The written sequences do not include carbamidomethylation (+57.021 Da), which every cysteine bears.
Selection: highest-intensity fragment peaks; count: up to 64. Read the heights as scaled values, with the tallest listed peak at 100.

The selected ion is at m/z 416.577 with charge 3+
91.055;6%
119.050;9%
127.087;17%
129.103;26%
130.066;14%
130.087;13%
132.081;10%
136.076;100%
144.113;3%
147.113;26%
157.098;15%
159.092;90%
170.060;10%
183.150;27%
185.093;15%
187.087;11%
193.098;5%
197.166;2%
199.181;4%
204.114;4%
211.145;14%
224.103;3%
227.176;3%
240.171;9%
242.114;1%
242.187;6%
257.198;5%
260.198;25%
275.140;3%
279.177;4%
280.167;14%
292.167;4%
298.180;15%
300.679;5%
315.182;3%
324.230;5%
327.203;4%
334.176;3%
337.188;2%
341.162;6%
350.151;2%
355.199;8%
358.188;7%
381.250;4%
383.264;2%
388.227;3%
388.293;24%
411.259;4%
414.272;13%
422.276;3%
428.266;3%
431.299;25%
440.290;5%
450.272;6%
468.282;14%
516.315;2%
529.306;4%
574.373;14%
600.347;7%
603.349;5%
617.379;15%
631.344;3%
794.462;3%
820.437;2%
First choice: SPILGYWK(carb)IK (prob. 0.90)
Elemental formula: C61H94N14O14; Bonds covered: 8 of 9; From protein: Glutathione S-transferase class-mu 26 kDa isozyme (P08515); Protein positions: 2-11; Protein's organism: Schistosoma japonicum; Precursor neutral mass: 1246.709 Da; Residues whose order the peaks leave open: S1-P2
Fragment annotation: 129.103 = y1-H2O | 130.087 = y1-NH3 | 136.076 = imm Y | 147.113 = y1 | 157.098 = a2 | 159.092 = imm W | 183.150 = internal-PI-CO | 185.093 = b2 | 199.181 = internal-IL-CO | 211.145 = internal-PI | 227.176 = internal-IL | 242.187 = y2-H2O | 260.198 = y2 | 280.167 = b3-H2O | 298.180 = b3 | 300.679 = y4-NH3(2+) | 324.230 = internal-PIL | 334.176 = internal-LGY | 350.151 = internal-YW | 358.188 = internal-WK(carb) | 381.250 = internal-PILG | 383.264 = a4 | 411.259 = b4 | 414.272 = y3-NH3 | 431.299 = y3 | 440.290 = a5 | 450.272 = b5-H2O | 468.282 = b5 | 600.347 = y4-NH3 | 603.349 = a6 | 617.379 = y4 | 631.344 = b6 | 820.437 = y6-NH3

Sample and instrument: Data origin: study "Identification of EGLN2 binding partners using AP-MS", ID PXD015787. Sample from Homo sapiens. Protein cleavage by trypsin. These are HCD spectra acquired on Q Exactive.